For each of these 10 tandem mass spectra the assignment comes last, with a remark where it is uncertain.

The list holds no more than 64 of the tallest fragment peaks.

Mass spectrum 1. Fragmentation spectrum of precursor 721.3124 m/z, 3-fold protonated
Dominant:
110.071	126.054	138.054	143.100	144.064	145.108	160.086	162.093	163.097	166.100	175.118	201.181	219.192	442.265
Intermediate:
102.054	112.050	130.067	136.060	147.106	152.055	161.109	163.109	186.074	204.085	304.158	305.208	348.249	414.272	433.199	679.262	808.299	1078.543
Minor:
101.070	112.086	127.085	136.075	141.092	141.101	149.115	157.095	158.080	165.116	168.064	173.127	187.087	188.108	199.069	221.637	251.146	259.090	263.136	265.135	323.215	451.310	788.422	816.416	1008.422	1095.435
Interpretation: (+304.21)-HLS(+79.97)ESESSLEMDEER (confidence 0.50); (+304.21)-HLSES(+79.97)ESSLEMDEER (confidence 0.40); (+304.21)-HLSESES(+79.97)SLEMDEER (confidence 0.05)
Fragment ions under the best match: 175.118 -> y1, 304.158 -> y2, 433.199 -> y3, 679.262 -> y5, 808.299 -> y6, 1008.422 -> y8, 1095.435 -> y9, 442.265 -> b1, 221.637 -> b1^2, 414.272 -> a1, 102.054 -> Imm-E, 110.071 -> Imm-H, 112.086 -> Imm-R-NH3, 305.208 -> tag ion

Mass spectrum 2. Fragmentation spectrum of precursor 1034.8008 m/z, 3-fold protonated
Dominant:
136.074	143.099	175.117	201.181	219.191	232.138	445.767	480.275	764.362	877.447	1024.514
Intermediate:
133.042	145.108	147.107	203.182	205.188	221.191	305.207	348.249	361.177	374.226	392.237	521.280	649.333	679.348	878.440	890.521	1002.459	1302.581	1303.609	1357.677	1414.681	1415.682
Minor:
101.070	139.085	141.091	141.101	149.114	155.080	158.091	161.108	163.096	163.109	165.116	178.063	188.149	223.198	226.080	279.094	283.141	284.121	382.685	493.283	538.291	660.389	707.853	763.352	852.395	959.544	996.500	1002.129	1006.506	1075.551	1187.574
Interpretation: (+304.21)-SEQDLFYDC(+57.02)QGPGEDS(+79.97)PK(+304.21)EGR (confidence 0.99)
PTMs: an iTRAQ 8-plex tag on the N-terminus, carbamidomethylation on C9, phosphorylation on S16 and an iTRAQ 8-plex tag on K18 | Molecular formula: C114[13C]14H197N34[15N]2O49PS | Precursor mass error: -3.0 ppm | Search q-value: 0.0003
Fragment ions: 175.117 -> y1, 232.138 -> y2, 361.177 -> y3, 890.521 -> y5, 445.767 -> y5^2, 392.237 -> b1, 521.280 -> b2, 649.333 -> b3, 764.362 -> b4, 877.447 -> b5, 1024.514 -> b6, 1187.574 -> b7, 1302.581 -> b8, 158.091 -> y1-NH3, 959.544 -> y6-H3PO4, 480.275 -> y6-H3PO4^2, 1357.677 -> y10-H3PO4, 679.348 -> y10-H3PO4^2, 707.853 -> y11-H3PO4^2, 1006.506 -> b6-H2O, 493.283 -> a2, 1002.129 -> precursor-H3PO4^3, 155.080 -> GP internal, 279.094 -> YD internal, 284.121 -> PGE internal, 101.070 -> Imm-Q, 133.042 -> Imm-C(cam), 136.074 -> Imm-Y, 305.207 -> tag ion, 1002.459 -> precursor-H3PO4^3 iso1

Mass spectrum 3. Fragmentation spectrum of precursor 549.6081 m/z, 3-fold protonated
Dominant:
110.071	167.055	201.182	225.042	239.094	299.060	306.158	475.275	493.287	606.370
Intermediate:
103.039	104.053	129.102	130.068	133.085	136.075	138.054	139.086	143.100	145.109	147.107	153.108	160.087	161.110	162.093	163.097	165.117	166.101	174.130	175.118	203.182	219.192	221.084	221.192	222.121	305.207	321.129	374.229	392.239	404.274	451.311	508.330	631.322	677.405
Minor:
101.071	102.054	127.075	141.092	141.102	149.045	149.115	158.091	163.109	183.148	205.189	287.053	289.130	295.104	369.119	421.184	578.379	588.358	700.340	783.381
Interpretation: (+304.21)-STLAATS(+79.97)PLDMR (confidence 0.95)
PTMs: an iTRAQ 8-plex tag on the N-terminus and phosphorylation on S7 | Molecular formula: C59[13C]7H116N18[15N]O25PS | Precursor mass error: -1.7 ppm
Fragment ions: 175.118 -> y1, 306.158 -> y2, 421.184 -> y3, 631.322 -> y5, 392.239 -> b1, 493.287 -> b2, 606.370 -> b3, 677.405 -> b4, 158.091 -> y1-NH3, 289.130 -> y2-NH3, 700.340 -> y6-H3PO4, 475.275 -> b2-H2O, 588.358 -> b3-H2O, 578.379 -> a3, 104.053 -> Imm-M

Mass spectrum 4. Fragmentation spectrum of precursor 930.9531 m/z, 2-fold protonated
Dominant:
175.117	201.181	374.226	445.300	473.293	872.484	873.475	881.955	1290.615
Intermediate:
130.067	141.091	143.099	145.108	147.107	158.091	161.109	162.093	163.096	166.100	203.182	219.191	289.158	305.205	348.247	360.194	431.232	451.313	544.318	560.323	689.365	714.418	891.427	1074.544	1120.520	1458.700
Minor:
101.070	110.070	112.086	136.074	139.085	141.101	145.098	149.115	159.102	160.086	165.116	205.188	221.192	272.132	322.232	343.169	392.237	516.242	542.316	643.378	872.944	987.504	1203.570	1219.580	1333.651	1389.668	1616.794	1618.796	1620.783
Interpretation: (+304.21)-S(+79.97)VSESDGTAVIAAGGR (confidence 0.99)
PTMs: an iTRAQ 8-plex tag on the N-terminus and phosphorylation on S1 | Molecular formula: C66[13C]7H126N22[15N]O31P | Precursor mass error: -0.9 ppm | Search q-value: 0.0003
Fragment ions: 175.117 -> y1, 289.158 -> y3, 360.194 -> y4, 431.232 -> y5, 544.318 -> y6, 643.378 -> y7, 714.418 -> y8, 872.484 -> y10, 987.504 -> y11, 1074.544 -> y12, 1290.615 -> y14, 158.091 -> y1-NH3, 272.132 -> y3-NH3, 343.169 -> y4-NH3, 473.293 -> b2-H3PO4, 560.323 -> b3-H3PO4, 689.365 -> b4-H3PO4, 891.427 -> b6-H3PO4, 1120.520 -> b9-H3PO4, 881.955 -> precursor-H3PO4^2, 112.086 -> Imm-R-NH3

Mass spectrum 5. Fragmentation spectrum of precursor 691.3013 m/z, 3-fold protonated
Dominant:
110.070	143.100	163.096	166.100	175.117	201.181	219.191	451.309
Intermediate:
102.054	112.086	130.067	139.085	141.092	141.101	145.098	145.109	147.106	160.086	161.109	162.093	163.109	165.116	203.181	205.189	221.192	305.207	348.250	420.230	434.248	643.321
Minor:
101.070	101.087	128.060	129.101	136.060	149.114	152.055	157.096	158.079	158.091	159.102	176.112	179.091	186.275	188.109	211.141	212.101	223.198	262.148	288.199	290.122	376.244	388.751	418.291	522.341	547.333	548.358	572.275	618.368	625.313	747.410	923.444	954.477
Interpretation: (+304.21)-ELAES(+79.97)HPNS(+79.97)PFHSR (confidence 0.99)
PTMs: an iTRAQ 8-plex tag on the N-terminus, phosphorylation on S5 and phosphorylation on S9 | Molecular formula: C76[13C]7H128N25[15N]O32P2 | Precursor mass error: -2.3 ppm | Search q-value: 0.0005
Fragment ions: 175.117 -> y1, 262.148 -> y2, 643.321 -> y5, 434.248 -> b1, 547.333 -> b2, 618.368 -> b3, 747.410 -> b4, 158.091 -> y1-NH3, 625.313 -> y5-H2O, 923.444 -> y8-H3PO4, 102.054 -> Imm-E, 110.070 -> Imm-H, 112.086 -> Imm-R-NH3, 305.207 -> tag ion

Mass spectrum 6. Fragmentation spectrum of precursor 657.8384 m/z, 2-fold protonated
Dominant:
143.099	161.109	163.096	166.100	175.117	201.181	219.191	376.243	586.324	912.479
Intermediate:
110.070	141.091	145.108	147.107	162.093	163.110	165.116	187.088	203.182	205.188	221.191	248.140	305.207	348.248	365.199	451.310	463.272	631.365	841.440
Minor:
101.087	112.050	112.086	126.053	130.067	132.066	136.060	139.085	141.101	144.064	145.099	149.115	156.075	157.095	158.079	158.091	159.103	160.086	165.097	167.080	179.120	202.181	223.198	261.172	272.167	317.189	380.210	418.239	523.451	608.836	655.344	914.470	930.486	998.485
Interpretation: (+304.21)-ASVS(+79.97)PATAAR (confidence 0.99)
PTMs: an iTRAQ 8-plex tag on the N-terminus and phosphorylation on S4 | Molecular formula: C45[13C]7H92N16[15N]O20P | Precursor mass error: -1.9 ppm
Fragment ions: 175.117 -> y1, 317.189 -> y3, 418.239 -> y4, 586.324 -> y6, 376.243 -> b1, 463.272 -> b2, 998.485 -> b7, 158.091 -> y1-NH3, 655.344 -> y7-H3PO4, 841.440 -> y9-H3PO4, 631.365 -> b4-H3PO4, 348.248 -> a1, 608.836 -> precursor-H3PO4^2, 112.086 -> Imm-R-NH3, 305.207 -> tag ion

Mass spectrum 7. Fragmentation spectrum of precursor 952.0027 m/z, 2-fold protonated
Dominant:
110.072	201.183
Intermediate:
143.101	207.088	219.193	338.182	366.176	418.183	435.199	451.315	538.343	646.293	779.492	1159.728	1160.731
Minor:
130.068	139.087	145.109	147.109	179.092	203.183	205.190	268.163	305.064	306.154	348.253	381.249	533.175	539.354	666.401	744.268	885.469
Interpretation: (+42.01)-SVHS(+79.97)PNPGLILQSK(+304.21) (confidence 0.99)
PTMs: acetylation on the N-terminus, phosphorylation on S4 and an iTRAQ 8-plex tag on K14 | Molecular formula: C74[13C]7H136N22[15N]O27P | Precursor mass error: -0.5 ppm | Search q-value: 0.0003
Fragment ions: 451.315 -> y1, 538.343 -> y2, 666.401 -> y3, 779.492 -> y4, 1159.728 -> y8, 366.176 -> b3, 533.175 -> b4, 744.268 -> b6, 435.199 -> b4-H3PO4, 646.293 -> b6-H3PO4, 338.182 -> a3, 268.163 -> PGL internal, 305.064 -> HS(+79.97) internal, 381.249 -> PGLI internal, 110.072 -> Imm-H, 1160.731 -> y8 iso1

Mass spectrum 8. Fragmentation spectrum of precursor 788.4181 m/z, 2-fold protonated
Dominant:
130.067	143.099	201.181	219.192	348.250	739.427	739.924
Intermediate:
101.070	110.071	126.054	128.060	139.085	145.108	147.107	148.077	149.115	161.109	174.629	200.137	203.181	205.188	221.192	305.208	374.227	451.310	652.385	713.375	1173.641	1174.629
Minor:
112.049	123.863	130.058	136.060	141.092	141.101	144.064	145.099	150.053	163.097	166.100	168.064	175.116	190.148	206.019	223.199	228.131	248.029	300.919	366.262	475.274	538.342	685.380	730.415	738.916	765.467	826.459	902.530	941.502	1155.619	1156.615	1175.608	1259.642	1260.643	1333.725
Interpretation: (+304.21)-S(+79.97)TTHLNSK(+304.21) (confidence 0.80); other (confidence 0.20)
Fragment ions: 451.310 -> y1, 538.342 -> y2, 652.385 -> y3, 765.467 -> y4, 902.530 -> y5, 374.227 -> y4-H2O^2, 475.274 -> b2-H3PO4, 713.375 -> b4-H3PO4, 826.459 -> b5-H3PO4, 739.427 -> precursor-H3PO4^2, 110.071 -> Imm-H, 305.208 -> tag ion, 739.924 -> precursor-H3PO4^2 iso1

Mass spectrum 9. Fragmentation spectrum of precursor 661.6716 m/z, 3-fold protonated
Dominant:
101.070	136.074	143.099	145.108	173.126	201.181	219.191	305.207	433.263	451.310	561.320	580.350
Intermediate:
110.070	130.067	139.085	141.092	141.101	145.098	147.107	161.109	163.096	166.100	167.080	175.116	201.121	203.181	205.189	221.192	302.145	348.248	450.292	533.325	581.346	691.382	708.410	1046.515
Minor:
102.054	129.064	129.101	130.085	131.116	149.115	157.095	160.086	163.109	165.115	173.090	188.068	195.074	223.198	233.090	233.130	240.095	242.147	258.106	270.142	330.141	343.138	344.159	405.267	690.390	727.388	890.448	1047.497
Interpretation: (+304.21)-QQPS(+79.97)YSSLQEK(+304.21) (confidence 0.50); (+304.21)-QQPSYS(+79.97)SLQEK(+304.21) (confidence 0.25); (+304.21)-QQPSYSS(+79.97)LQEK(+304.21) (confidence 0.15); (+304.21)-QQPSY(+79.97)SSLQEK(+304.21) (confidence 0.10)
Fragment ions under the best match: 451.310 -> y1, 580.350 -> y2, 708.410 -> y3, 433.263 -> b1, 561.320 -> b2, 690.390 -> y3-H2O, 691.382 -> y3-NH3, 727.388 -> b4-H3PO4, 890.448 -> b5-H3PO4, 405.267 -> a1, 533.325 -> a2, 101.070 -> Imm-Q, 102.054 -> Imm-E, 136.074 -> Imm-Y, 305.207 -> tag ion

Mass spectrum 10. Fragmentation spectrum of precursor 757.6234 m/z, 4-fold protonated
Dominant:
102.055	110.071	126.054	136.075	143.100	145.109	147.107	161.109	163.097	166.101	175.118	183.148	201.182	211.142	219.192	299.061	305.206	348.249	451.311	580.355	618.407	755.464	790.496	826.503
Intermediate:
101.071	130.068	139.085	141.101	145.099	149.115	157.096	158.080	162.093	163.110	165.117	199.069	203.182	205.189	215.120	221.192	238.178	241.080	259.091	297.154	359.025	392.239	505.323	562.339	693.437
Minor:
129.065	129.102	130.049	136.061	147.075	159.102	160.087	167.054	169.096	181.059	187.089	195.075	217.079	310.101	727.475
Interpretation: (+304.21)-SLLHAPAQEETDEEESS(+79.97)PLEK(+304.21) (confidence 0.60); (+304.21)-SLLHAPAQEETDEEES(+79.97)SPLEK(+304.21) (confidence 0.20); (+304.21)-SLLHAPAQEET(+79.97)DEEESSPLEK(+304.21) (confidence 0.10)
Fragment ions under the best match: 451.311 -> y1, 580.355 -> y2, 693.437 -> y3, 790.496 -> y4, 392.239 -> b1, 505.323 -> b2, 618.407 -> b3, 755.464 -> b4, 826.503 -> b5, 562.339 -> y2-H2O, 297.154 -> PAQ internal, 101.071 -> Imm-Q, 102.055 -> Imm-E, 110.071 -> Imm-H

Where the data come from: The sample was obtained from Drosophila melanogaster. The study asks how Wolbachia (wMel) infection changes the phosphoproteome of the male reproductive system of Drosophila melanogaster, in relation to spermatogenesis. Male reproductive systems from Wolbachia-infected flies and uninfected (Wolbachia-free) flies were compared in three biological replicates each using iTRAQ labelling and phosphopeptide enrichment. Sample details: material: male reproductive system (testis, accessory gland, ejaculatory duct, ejaculatory bulb); extract: TiO2 phosphopeptide enrichment; mixed conditions: Wolbachia wMel-infected and uninfected males, 3 replicates each. Protease for the digest: trypsin. Run on Q Exactive HF, fragmented with HCD.